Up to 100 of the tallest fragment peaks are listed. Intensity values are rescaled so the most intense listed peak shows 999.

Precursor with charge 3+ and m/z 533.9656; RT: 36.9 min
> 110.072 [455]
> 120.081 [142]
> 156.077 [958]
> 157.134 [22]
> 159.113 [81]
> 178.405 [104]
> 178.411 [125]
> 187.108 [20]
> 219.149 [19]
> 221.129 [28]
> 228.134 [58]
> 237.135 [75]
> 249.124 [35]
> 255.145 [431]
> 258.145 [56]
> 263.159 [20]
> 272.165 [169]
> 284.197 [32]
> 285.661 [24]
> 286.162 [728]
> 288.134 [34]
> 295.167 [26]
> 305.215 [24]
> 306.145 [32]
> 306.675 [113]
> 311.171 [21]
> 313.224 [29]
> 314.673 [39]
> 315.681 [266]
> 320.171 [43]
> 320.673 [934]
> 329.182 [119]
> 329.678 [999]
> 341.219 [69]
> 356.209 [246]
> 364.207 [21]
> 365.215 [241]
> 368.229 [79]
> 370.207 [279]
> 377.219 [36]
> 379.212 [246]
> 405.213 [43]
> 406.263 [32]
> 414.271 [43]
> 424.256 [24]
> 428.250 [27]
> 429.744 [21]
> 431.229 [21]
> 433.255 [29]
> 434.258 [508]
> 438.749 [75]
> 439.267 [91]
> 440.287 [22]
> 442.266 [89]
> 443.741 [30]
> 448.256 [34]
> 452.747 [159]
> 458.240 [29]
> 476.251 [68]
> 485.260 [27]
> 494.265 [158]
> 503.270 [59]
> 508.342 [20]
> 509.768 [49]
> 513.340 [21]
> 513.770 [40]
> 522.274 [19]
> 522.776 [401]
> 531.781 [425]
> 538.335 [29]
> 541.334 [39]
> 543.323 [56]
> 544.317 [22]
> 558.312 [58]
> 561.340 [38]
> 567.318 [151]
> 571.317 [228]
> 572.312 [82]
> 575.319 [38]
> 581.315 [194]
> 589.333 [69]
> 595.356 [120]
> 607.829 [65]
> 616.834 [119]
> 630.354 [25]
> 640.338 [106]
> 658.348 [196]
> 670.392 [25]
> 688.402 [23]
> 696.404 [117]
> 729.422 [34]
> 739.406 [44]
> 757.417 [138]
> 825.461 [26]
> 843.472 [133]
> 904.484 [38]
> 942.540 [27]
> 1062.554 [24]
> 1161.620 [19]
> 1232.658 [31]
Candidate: (+304.21)-EHSVFTGVAIVH (almost certain)
Mods: a TMTpro tag on the N-terminus | Theoretical neutral mass: 1598.8741 Da | Precursor mass error: +0.5 ppm | Cleavages seen: 11 of 11 | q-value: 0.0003 | Taxon: Homo sapiens | Measured neutral mass: 1598.875 Da
Explained peaks: 110.072 Imm-H | 120.081 Imm-F | 156.077 y1 | 159.113 int SV-CO | 187.108 int SV | 221.129 int FT-CO | 228.134 int GVA | 237.135 y2-H2O | 249.124 int FT | 255.145 y2 | 258.145 int TGV | 284.197 int VAI | 286.162 b2²⁺ | 288.134 int FTG-H2O | 305.215 cleaved tag | 306.145 int FTG | 320.673 b3-H2O²⁺ | 329.182 int TGVA | 329.678 b3²⁺ | 341.219 int GVAI | 368.229 y3 | 370.207 b4-H2O²⁺ | 379.212 b4²⁺ | 405.213 int VFTG | 406.263 a1 | 434.258 b1 | 439.267 y4 | 443.741 b5-H2O²⁺ | 452.747 b5²⁺ | 494.265 b6-H2O²⁺ | 503.270 b6²⁺ | 522.776 b7-H2O²⁺ | 531.781 b7²⁺ | 538.335 y5 | 543.323 a2 | 571.317 b2 | 572.312 b8-H2O²⁺ | 581.315 b8²⁺ | 595.356 y6 | 607.829 b9-H2O²⁺ | 616.834 b9²⁺ | 630.354 a3 | 640.338 b3-H2O | 658.348 b3 | 696.404 y7 | 729.422 a4 | 739.406 b4-H2O | 757.417 b4 | 825.461 y8-H2O | 843.472 y8 | 904.484 b5 | 942.540 y9 | 1062.554 b7 | 1161.620 b8 | 1232.658 b9

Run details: organism=Homo sapiens. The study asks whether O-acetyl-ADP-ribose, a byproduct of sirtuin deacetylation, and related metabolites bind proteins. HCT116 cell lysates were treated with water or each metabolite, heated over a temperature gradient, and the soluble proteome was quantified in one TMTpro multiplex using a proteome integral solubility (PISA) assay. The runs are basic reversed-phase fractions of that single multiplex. Experimental condition: strain: HCT116; material: cell lysate; extract: soluble fraction after 48-58 °C heat gradient; multiplexed treatments: water control, O-acetyl-ADP-ribose, ADP-ribose, nicotinamide, NAD, AMP (1 mM each). Enzyme: trypsin. Instrument = Orbitrap Fusion Lumos; fragmentation = HCD.